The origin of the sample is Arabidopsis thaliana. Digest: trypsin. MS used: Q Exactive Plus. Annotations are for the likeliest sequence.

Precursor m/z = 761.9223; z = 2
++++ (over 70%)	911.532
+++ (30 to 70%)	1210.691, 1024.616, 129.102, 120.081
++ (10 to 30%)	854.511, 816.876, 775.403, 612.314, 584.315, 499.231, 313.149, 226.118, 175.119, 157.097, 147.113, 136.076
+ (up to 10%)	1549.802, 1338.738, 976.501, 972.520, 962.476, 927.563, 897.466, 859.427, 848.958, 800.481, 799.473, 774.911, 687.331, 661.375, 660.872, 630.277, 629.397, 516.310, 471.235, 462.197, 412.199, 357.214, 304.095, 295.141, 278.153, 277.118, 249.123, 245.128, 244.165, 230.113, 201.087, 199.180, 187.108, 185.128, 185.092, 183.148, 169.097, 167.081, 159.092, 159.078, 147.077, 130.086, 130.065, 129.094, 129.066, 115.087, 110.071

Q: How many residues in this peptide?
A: Peptide length = 13 residues.

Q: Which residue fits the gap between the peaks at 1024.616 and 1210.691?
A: The observed gap, 186.075, agrees with the residue mass of tryptophan (W), 186.079.

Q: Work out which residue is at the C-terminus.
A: Arginine, written R.

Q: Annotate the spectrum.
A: 175.119 y1+ +R | 516.310 y4+ +EVI | 629.397 y5+ +I | 854.511 y7+ +PQ | 911.532 y8+ +G | 1024.616 y9+ +L | 1210.691 y10+ +W | 1338.738 y11+ +Q | 185.092 b2+ +SP | 313.149 b3+ +Q | 499.231 b4+ +W | 612.314 b5+ +L | 660.872 y11-H2O++ | 167.081 b2-H2O+ | 295.141 b3-H2O+ | 157.097 a2+ | 471.235 a4+ | 584.315 a5+ | 226.118 int. PQ | 412.199 int. PQW | 159.092 imm(W) | 661.375 y11-H2O++ M+1

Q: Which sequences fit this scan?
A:
1) SPQWLGPQIEVIR - confident

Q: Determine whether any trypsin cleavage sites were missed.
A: Zero missed sites.

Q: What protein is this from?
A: Phenylalanine ammonia-lyase 4 (PAL4, Q9SS45), residues 347 to 359; it is shared, with other genes numbering 9.